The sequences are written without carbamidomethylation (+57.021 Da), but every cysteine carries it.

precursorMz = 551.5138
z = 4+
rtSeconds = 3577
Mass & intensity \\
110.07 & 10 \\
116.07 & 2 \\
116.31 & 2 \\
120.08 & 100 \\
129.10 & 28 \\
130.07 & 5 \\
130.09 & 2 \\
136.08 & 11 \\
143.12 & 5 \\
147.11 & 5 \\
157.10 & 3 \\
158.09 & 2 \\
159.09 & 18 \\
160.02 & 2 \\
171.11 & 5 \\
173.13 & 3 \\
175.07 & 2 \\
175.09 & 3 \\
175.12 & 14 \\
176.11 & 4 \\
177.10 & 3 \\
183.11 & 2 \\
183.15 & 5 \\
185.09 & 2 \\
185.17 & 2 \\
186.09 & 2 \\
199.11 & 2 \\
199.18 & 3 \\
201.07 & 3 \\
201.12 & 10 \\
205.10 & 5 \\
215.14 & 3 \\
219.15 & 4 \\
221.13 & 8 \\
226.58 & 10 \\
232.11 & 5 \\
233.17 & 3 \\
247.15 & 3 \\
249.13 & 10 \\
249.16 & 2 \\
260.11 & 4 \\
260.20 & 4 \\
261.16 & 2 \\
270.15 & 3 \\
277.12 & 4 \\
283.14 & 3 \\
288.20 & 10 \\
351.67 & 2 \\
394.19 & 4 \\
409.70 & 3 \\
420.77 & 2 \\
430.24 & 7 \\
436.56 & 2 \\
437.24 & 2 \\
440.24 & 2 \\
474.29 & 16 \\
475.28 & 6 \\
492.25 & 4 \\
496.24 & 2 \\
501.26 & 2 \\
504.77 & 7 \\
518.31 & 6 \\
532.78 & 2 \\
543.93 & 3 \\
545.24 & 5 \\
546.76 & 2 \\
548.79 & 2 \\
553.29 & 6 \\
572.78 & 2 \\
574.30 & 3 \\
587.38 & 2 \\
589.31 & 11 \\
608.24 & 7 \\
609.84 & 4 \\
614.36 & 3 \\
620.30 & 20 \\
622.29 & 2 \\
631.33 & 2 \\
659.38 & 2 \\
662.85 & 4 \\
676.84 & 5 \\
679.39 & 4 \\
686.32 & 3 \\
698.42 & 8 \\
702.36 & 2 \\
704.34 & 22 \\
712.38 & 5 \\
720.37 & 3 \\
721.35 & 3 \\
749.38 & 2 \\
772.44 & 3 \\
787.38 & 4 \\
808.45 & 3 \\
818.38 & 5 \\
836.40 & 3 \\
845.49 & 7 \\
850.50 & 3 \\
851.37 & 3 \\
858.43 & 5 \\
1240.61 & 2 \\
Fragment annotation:
ion	m/z
y(1) +R	175.12
y(2) +L	288.20
y(3) +W	474.29
y(4) +D	589.31
y(5) +D	704.34
y(6) +M(ox)	851.37
b(2) +FT	249.13
b(4) +KD	492.25
b(6) +EK	749.38
b(10)++	620.30
b(11)++ +I	676.84
y(1)-NH3	158.09
y(5)-H2O	686.32
a(2)	221.13
internal-LF-CO	233.17
internal-LF	261.16
Imm-F	120.08
Imm-W	159.09
Plausible peptides:
- FTKDEKDLFDIM(ox)DDWLR | 99%
Intensity explained: 43%
Bond coverage: 10 of 16
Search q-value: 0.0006
Precursor neutral mass: 2202.026 Da
Order not fixed by the main ion series: F1-T2, K3-D4, E5-K6, D7-D10

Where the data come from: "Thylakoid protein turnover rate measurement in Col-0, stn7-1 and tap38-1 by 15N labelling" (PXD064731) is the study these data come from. Species of origin: Arabidopsis thaliana. The study asks how state transitions affect thylakoid protein turnover in Arabidopsis. In vivo 15N labelling was used to measure turnover rates in wild type Col-0 and in stn7-1 and tap38-1 knockout mutants, which are locked in State I and State II respectively. Only two wild-type runs, at labelling time points T0 and T1, are present here. Protein cleavage by trypsin. Mass spectrometer: Orbitrap Exploris 240. Fragmentation method: HCD.